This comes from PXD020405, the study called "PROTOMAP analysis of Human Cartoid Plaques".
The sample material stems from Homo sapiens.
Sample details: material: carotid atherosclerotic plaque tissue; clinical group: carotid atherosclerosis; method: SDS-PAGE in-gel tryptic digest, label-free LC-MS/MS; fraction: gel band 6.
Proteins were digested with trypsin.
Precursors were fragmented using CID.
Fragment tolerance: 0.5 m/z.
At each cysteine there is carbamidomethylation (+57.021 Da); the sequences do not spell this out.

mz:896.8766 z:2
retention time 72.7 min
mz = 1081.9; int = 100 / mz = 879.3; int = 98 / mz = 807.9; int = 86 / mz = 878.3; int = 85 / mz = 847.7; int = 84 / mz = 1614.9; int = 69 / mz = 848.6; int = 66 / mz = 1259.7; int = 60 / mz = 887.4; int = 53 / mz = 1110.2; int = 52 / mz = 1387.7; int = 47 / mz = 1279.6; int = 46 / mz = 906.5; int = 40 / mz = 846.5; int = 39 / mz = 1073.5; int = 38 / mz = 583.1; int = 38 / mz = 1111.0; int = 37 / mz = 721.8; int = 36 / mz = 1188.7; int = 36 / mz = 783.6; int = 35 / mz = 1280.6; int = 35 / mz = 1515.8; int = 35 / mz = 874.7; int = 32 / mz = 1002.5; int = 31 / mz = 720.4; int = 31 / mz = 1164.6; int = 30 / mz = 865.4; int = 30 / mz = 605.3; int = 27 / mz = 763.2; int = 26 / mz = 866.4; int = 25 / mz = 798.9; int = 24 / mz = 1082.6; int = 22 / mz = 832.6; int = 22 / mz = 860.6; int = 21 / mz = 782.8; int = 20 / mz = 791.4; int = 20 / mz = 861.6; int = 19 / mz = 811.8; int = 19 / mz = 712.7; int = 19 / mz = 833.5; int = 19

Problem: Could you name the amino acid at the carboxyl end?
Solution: Cysteine, i.e. C.

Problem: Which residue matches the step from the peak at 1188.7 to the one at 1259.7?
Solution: Subtraction gives 71.0, which matches the residue mass of alanine (A) (71.0).

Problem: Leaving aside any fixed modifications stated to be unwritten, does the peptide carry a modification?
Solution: No, none.

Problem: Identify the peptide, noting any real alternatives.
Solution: VLCGEEQADADAGAQVC, 99%

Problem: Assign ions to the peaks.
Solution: 605.3 -> y(6)+ | 720.4 -> y(7)+ | 791.4 -> y(8)+ | 906.5 -> y(9)+ | 1002.5 -> b(9)+ | 1073.5 -> b(10)+ | 1188.7 -> b(11)+ | 1259.7 -> b(12)+ | 1387.7 -> b(14)+ | 1515.8 -> b(15)+ | 1614.9 -> b(16)+

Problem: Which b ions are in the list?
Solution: b9, b10, b11, b12, b14, b15 and b16.